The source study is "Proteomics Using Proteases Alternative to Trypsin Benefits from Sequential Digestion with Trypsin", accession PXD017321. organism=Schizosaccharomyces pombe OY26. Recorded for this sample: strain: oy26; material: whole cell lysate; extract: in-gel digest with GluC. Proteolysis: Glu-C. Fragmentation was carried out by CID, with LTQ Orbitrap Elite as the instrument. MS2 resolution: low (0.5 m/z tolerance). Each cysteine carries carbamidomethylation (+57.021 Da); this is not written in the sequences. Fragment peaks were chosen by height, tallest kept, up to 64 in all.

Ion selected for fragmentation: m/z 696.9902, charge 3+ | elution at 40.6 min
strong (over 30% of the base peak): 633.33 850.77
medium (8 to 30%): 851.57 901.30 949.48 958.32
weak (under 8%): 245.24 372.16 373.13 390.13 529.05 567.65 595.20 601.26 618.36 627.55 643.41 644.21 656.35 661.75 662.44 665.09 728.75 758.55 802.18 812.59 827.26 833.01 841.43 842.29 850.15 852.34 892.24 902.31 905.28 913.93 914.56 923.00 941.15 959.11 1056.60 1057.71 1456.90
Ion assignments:
245.24: y2
1056.60: y9
643.41: y11 2+
802.18: y14 2+
850.77: y15 2+
567.65: y15 3+
901.30: y16 2+
958.32: y17 2+
390.13: b4
633.33: y17-H2O 3+
Possible sequences: {"SSNTPSTETQPEKKAEEPE": 0.99}
Mods: none
Elemental formula: C85H137N23O38
Monoisotopic mass: 2087.9495 Da
Backbone bonds with an ion: 7 of 18
Species: Schizosaccharomyces pombe
Precursor neutral mass: 2087.949 Da